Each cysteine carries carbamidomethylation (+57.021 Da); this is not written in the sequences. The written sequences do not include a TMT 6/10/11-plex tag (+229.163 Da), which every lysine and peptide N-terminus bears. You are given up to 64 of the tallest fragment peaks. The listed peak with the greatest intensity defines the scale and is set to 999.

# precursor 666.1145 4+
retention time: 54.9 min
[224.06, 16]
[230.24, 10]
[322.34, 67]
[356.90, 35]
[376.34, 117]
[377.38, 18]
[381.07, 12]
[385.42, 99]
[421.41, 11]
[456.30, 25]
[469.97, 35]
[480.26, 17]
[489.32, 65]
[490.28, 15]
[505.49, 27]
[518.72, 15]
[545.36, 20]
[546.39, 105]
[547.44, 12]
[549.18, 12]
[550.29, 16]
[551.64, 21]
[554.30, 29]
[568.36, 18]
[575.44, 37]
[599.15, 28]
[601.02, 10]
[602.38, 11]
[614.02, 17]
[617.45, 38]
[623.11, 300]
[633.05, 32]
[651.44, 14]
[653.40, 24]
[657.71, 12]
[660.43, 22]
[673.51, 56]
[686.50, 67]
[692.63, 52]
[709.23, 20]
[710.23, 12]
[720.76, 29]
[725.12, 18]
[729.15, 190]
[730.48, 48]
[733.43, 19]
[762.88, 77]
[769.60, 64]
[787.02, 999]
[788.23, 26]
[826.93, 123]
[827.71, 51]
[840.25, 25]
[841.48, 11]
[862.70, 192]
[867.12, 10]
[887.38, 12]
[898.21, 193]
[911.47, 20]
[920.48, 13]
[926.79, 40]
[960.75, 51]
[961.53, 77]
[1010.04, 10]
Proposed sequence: EGTGALEKPDPVAAGS(+79.97)PGLK
Assignment confidence: 0.99
Chemical formula: C106[13C]12H197N25[15N]3O38P; Precursor mass error: -4.0 ppm; Intensity explained: 43%
Fragment ions: 623.11 b8^2+, 898.21 b14^2+, 862.70 b13^2+, 729.15 b10^2+, 826.93 b12^2+, 376.34 y1, 546.39 y3, 385.42 y6-H3PO4^2+, 322.34 y4^2+, 769.60 y6-H3PO4, 926.79 b15^2+, 356.90 y5-H3PO4^2+, 469.97 y7^2+, 554.30 y10-H3PO4^2+, 456.30 y8-H3PO4^2+, 660.43 y12-H3PO4^2+, 377.38 y1 isotope, 547.44 y3 isotope

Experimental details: Organism of origin: Homo sapiens. The sample: strain: HEK293T; material: cells; extract: phosphopeptide enrichment (Fe-NTA); fraction: 6. Proteins were cut into peptides with trypsin. MS instrument: Orbitrap Fusion Lumos | fragmentation: CID. Fragment m/z values are accurate only to about 0.5.